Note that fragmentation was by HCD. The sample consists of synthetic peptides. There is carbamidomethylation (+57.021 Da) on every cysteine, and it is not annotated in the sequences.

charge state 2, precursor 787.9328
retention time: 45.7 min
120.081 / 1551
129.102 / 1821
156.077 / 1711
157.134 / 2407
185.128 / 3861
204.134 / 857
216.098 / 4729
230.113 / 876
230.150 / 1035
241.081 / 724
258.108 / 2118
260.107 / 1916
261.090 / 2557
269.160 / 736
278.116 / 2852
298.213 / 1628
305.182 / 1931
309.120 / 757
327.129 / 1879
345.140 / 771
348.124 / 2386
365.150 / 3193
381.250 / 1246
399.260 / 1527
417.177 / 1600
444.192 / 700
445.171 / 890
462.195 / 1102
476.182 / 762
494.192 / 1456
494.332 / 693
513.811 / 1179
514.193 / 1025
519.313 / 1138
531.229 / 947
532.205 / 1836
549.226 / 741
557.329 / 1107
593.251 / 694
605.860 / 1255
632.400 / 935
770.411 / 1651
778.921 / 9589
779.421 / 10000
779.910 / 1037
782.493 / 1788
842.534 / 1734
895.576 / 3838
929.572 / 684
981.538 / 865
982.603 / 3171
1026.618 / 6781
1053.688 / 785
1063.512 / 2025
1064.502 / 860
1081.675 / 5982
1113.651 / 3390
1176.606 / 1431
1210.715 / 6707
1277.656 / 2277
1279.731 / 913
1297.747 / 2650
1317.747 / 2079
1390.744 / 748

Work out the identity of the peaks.
278.116 (y_2); 365.150 (y_3); 494.192 (y_4); 1063.512 (y_9); 1176.606 (y_10); 1277.656 (y_11); 1390.744 (y_12); 185.128 (b_2); 298.213 (b_3); 399.260 (b_4); 782.493 (b_7); 895.576 (b_8); 982.603 (b_9); 1081.675 (b_10); 1210.715 (b_11); 605.860 (b_11 2+); 1297.747 (b_12); 260.107 (y_2-H2O); 261.090 (y_2-NH3); 348.124 (y_3-NH3); 476.182 (y_4-H2O); 381.250 (b_4-H2O); 494.332 (b_5-H2O); 1279.731 (b_12-H2O); 157.134 (a_2); 778.921 (prec-H2O 2+); 779.421 (prec-NH3 2+); 216.098 (internal SQ); 327.129 (internal ESQ-H2O); 345.140 (internal ESQ)

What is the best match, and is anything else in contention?
ALLTLNRISVESQM
Estimated confidence: 99%

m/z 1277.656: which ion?
m/z 1277.656 is y_11: the last 11 residues (TLNRISVESQM), charge 1+.

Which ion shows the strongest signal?
Ion prec-NH3 2+ is the peak at m/z 779.421: the whole peptide after loss of ammonia.